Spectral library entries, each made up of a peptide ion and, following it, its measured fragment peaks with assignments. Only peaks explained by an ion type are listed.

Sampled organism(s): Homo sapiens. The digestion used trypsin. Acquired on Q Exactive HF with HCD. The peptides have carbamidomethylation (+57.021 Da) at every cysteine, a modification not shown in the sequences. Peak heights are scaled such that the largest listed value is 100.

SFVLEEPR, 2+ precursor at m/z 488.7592
120.081	44	immonium F
158.092	7	y1-NH3+
175.119	27	y1+
185.165	12	internal-VL-CO
207.113	100	a2+
213.159	4	internal-VL
215.139	7	internal-LE-CO
235.108	49	b2+
243.134	8	internal-LE
255.145	13	y2-NH3+
272.172	45	y2+
334.176	8	b3+
401.214	9	y3+
530.257	29	y4+
643.341	53	y5+
742.409	49	y6+
Est. probability: 99%

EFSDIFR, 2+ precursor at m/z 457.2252
120.081	96	immonium F
158.092	15	y1-NH3+
175.119	87	y1+
249.123	48	a2+
259.108	16	b2-H2O+
305.161	22	y2-NH3+
322.187	66	y2+
346.140	9	b3-H2O+
435.271	75	y3+
550.298	35	y4+
637.330	100	y5+
Est. probability: 95%
Could also be: EFSDFIR (confidence 5%)

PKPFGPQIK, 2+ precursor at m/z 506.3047
120.081	8	immonium F
129.102	100	y1-H2O+
130.086	5	y1-NH3+
147.113	7	y1+
226.155	25	b2+
283.140	3	internal-GPQ
393.729	13	y7++
457.776	3	y8++
485.308	6	y4+
527.262	6	internal-PFGPQ
542.330	17	y5+
640.345	10	internal-PFGPQI
689.398	10	y6+
786.450	71	y7+
Est. probability: 99%